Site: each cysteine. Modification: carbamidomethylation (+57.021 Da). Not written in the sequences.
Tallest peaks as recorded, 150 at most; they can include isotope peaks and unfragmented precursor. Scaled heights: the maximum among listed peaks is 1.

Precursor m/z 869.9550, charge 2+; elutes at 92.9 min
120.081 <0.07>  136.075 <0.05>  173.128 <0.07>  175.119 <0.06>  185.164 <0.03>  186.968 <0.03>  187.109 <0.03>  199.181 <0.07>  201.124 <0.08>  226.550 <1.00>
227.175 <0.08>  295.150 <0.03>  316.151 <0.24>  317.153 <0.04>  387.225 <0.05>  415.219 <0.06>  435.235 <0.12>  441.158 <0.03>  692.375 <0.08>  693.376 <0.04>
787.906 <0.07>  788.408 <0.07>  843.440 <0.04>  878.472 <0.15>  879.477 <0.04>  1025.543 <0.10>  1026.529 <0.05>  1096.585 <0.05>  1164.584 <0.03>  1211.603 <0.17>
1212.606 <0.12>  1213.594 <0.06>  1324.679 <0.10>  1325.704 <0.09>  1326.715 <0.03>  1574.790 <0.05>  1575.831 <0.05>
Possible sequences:
#1 SLDVIDAFSVGTVPYR	0.99
Mods: none; Molecular formula: C79H123N19O25; Theoretical neutral mass: 1737.8938 Da; Mass error: +1.0 ppm; Matched intensity: 49%; Protein match: Uncharacterized protein (FOMPIDRAFT_100664, S8F3K6); Measured neutral mass: 1737.895 Da
Fragment assignments:
120.081	Imm-F
136.075	Imm-Y
173.128	a2
175.119	y1
187.109	SV internal
201.124	b2
316.151	b3
317.153	b3 isotope
387.225	a4
415.219	b4
435.235	y3
692.375	y6
693.376	y6 isotope
878.472	y8
879.477	y8 isotope
1025.543	y9
1096.585	y10
1211.603	y11
1212.606	y11 isotope
1324.679	y12

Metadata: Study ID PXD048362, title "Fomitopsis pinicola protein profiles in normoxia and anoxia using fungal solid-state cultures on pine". Sample from Fomitopsis pinicola. Digestion of the proteins employed trypsin. Analysis was carried out on Orbitrap Exploris 480.